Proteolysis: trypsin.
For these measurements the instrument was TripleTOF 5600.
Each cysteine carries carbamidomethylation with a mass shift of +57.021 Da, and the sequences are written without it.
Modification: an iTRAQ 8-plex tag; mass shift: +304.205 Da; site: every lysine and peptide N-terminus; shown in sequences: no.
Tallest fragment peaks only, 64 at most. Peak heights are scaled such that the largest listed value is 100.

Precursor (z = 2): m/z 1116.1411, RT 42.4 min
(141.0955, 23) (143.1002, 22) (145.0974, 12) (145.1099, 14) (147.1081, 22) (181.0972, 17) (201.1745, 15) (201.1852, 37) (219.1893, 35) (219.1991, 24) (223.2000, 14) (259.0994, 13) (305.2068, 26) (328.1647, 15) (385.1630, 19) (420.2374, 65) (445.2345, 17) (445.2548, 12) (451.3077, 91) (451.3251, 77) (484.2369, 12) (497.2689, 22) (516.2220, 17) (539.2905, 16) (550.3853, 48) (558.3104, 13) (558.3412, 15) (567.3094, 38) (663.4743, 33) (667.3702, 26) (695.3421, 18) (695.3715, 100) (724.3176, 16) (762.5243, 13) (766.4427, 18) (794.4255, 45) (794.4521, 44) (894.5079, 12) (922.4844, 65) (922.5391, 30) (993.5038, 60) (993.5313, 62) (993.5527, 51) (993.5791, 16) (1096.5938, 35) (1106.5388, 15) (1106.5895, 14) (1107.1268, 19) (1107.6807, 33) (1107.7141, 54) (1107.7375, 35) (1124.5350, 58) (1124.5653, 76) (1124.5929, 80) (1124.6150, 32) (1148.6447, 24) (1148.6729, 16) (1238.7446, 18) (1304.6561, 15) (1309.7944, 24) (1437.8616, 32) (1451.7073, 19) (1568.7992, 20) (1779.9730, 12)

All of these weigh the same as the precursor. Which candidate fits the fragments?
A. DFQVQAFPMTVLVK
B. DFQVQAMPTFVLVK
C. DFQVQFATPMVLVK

Option B, DFQVQAMPTFVLVK. Compare the matched b and y ions: 14 for A, 16 for B and 12 for C.

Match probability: 99%
Fragment assignments: 695.3715 is b3 | 451.3251 is y1 | 1124.5653 is b7 | 420.2374 is b1 | 922.4844 is b5 | 993.5313 is b6 | 1107.7141 is y7 | 550.3853 is y2 | 794.4255 is b4 | 567.3094 is b2 | 663.4743 is y3 | 1437.8616 is y10 | 667.3702 is a3 | 1309.7944 is y9 | 1568.7992 is b11 | 1107.1268 is prec-H2O^2 | 1451.7073 is b10-H2O | 1238.7446 is y8 | 766.4427 is a4 | 1106.5388 is b7-H2O | 1304.6561 is b9-H2O | 762.5243 is y4